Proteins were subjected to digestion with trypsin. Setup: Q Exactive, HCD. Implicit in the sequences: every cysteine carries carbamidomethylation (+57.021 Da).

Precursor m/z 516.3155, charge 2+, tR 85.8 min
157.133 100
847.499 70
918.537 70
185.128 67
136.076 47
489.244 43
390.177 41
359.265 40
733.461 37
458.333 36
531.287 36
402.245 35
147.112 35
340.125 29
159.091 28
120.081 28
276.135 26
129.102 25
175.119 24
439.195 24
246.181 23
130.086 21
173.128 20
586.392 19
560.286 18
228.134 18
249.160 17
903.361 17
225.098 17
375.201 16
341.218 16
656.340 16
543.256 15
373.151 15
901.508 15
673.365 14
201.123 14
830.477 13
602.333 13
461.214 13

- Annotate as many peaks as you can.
  147.112 y1 +K | 246.181 y2 +V | 359.265 y3 +L | 458.333 y4 +V | 586.392 y5 +Q | 733.461 y6 +F | 847.499 y7 +N | 918.537 y8 +A | 185.128 b2 +IA | 673.365 b6 | 129.102 y1-18 | 130.086 y1-17 | 830.477 y7-17 | 901.508 y8-17 | 656.340 b6-17 | 157.133 a2 | 228.134 int(QV) | 276.135 int(FQ) | 341.218 int(QVL) | 375.201 int(FQV) | 390.177 int(NFQ) | 461.214 int(ANFQ) | 489.244 int(NFQV) | 120.081 imm F

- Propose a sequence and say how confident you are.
  1. IANFQVLVK 99%

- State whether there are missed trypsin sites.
  Zero missed sites.

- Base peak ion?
  The signal at m/z 157.133 is annotated a2: the first 2 residues (IA), charge 1+, minus CO.